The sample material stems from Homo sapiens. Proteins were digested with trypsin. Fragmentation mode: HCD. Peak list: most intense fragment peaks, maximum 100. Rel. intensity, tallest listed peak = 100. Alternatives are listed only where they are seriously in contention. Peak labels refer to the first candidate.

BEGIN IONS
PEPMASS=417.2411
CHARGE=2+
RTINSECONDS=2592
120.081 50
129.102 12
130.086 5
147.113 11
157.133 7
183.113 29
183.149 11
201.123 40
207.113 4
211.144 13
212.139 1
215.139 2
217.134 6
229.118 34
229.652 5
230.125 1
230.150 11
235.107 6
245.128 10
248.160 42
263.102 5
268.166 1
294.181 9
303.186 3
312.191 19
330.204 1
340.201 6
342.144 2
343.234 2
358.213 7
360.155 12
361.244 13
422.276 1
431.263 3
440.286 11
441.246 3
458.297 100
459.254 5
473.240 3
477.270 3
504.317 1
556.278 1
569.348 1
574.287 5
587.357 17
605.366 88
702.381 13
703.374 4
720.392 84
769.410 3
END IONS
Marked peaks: {"458.297": "y4", "605.366": "y5", "720.392": "y6", "120.081": "immonium F", "248.160": "y2", "201.123": "a2", "229.118": "b2", "312.191": "int PLT", "587.357": "y5-18", "361.244": "y3", "702.381": "y6-18", "211.144": "int PL", "360.155": "int DFP", "129.102": "y1-18", "183.149": "int PL-28", "230.150": "y2-18", "147.113": "y1", "440.286": "y4-18", "245.128": "int FP", "294.181": "y5-18(2+)", "358.213": "int FPL", "217.134": "int FP-28", "235.107": "int DF-28", "229.652": "y4(2+)", "263.102": "int DF", "130.086": "y1-17", "303.186": "y5(2+)", "473.240": "b4", "343.234": "y3-18", "215.139": "int LT"}
Proposed peptides:
#1 LDFPLTK (0.50)
#2 IDFPLTK (0.50)
These differ only by I and L, which have the same mass.
Precursor neutral mass: 832.468 Da